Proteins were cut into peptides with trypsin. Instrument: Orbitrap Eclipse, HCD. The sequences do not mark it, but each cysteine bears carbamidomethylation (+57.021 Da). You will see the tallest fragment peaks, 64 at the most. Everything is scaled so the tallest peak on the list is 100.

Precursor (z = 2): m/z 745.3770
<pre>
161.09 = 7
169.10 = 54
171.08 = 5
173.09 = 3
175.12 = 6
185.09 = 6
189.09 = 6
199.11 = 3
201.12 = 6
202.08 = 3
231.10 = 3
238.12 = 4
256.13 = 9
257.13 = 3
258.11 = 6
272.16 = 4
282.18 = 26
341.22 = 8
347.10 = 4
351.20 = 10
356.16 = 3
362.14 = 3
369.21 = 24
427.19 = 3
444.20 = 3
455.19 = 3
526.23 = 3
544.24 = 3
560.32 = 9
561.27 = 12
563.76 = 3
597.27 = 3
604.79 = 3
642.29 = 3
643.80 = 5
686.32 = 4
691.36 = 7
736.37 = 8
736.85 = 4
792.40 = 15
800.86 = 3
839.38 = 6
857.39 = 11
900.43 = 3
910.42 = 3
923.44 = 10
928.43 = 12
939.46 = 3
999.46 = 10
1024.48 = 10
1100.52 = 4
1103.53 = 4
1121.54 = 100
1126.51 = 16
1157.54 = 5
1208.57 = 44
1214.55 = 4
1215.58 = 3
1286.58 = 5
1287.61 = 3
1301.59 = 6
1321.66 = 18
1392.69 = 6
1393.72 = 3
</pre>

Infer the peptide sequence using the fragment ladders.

The precursor m/z of 745.3770 at charge 2+ translates to a neutral mass of 1488.739 Da.

In the y series, reading runs from the C-terminus and begins at water plus a proton (19.018):
y1 175.12: +156.10 = R
y ion 560.32: +385.20 = a gap of unknown composition
y ion 691.36: +131.04 = M
y ion 792.40: +101.04 = T
y ion 923.44: +131.04 = M
y ion 1024.48: +101.04 = T
y ion 1121.54: +97.06 = P
y ion 1208.57: +87.03 = S
y ion 1321.66: +113.09 = L/I
y ion 1392.69: +71.03 = A
From the last y ion to the whole peptide (MH+): 97.06 = P

With a proton (1.007) as the starting point, the b ladder from the N-terminus reads:
b2 169.10: +168.09 = a gap that fits A + P (order open)
b3 282.18: +113.08 = L/I
b4 369.21: +87.03 = S

Result: PALSPTMTM<385.20>R, incomplete where a mass is shown. Leu and Ile weigh the same, so both are written L.

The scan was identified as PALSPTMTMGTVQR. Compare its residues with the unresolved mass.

GTVQ weighs 385.196, for the gap of 385.20.
The whole peptide comes to 1488.743 Da, against 1488.739 measured.

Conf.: very strong
Explained peaks:
169.10: b2
175.12: y1
185.09: int. SP
199.11: int. PT
201.12: int. LS
272.16: int. ALS
282.18: b3
341.22: a4
351.20: b4-H2O
369.21: b4
560.32: y5
561.27: y10^2+
604.79: y11^2+
691.36: y6
736.37: parent-H2O^2+
792.40: y7
923.44: y8
1024.48: y9
1103.53: y10-H2O
1121.54: y10
1208.57: y11
1321.66: y12
1392.69: y13